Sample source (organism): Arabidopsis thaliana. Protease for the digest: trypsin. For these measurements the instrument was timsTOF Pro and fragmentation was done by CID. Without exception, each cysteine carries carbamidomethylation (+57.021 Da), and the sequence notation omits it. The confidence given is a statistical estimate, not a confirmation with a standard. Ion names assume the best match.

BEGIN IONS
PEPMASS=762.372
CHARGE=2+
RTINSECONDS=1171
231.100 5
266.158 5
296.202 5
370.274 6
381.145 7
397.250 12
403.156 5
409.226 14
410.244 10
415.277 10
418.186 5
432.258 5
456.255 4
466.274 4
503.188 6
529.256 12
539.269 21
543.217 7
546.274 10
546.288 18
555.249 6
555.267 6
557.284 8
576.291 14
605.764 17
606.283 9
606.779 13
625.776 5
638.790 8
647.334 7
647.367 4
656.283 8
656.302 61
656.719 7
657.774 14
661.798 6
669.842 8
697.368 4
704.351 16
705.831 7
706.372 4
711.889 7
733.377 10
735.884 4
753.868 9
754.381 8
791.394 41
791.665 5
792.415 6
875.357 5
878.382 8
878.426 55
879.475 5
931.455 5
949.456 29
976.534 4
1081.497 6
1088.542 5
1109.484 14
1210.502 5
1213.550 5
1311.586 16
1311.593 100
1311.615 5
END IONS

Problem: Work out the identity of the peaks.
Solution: b3-H2O+ 296.202; b4-H2O+ 397.250; y3+ 409.226; y4-NH3+ 529.256; y4+ 546.274; y10++ 555.249; b5-H2O+ 557.284; y11++ 605.764; y5+ 647.334; y12++ 656.283; y6+ 704.351; y13++ 705.831; precursor-NH3++ 753.868; y7+ 791.394; y8+ 878.426; y9-H2O+ 931.455; y9+ 949.456; y10+ 1109.484; y12+ 1311.586

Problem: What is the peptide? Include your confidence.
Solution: LVTTCASSGTHFSR - firm

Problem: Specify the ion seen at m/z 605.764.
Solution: m/z 605.764, ion y11++, the last 11 residues (TCASSGTHFSR), charge 2+.